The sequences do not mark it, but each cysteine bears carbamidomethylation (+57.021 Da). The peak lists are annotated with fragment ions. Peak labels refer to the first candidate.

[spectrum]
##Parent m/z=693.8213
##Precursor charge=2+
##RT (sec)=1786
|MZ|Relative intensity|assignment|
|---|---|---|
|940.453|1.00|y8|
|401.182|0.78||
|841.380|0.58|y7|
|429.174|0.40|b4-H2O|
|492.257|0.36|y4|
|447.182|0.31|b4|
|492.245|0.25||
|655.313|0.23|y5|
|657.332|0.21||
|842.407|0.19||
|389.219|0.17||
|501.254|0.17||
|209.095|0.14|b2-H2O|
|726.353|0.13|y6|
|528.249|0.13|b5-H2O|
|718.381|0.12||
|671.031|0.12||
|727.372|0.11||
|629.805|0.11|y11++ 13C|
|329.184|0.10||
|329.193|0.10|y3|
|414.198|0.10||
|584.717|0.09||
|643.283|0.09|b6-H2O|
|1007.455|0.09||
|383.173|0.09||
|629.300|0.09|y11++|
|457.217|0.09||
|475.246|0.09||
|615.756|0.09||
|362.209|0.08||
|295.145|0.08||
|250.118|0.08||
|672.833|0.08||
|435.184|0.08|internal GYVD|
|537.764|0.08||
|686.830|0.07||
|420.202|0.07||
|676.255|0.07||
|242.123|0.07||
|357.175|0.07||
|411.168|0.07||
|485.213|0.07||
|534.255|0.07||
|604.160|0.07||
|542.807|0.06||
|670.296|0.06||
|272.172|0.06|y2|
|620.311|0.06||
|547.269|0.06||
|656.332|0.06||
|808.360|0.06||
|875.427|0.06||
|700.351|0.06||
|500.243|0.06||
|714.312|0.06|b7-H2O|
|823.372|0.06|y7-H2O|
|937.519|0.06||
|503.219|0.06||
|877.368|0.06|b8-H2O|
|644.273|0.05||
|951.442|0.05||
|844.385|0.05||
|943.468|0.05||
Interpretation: EPGYVDAYYGPR
Reliability: 0.99
Calculated monoisotopic mass: 1385.6252 Da
Intensity explained: 46%
Cleavages seen: 8 of 11
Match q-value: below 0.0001
Protein: DUF885 domain-containing protein (CCNA_03382, A0A0H3CCY9)
Location: 49-60
Species: Caulobacter vibrioides

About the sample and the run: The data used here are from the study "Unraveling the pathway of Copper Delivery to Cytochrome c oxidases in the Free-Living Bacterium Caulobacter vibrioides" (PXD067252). The biological source of the sample is Caulobacter vibrioides NA1000. The sample: strain: NA1000; material: whole cells. Peptides were produced with trypsin as the protease. For these measurements the instrument was timsTOF Pro.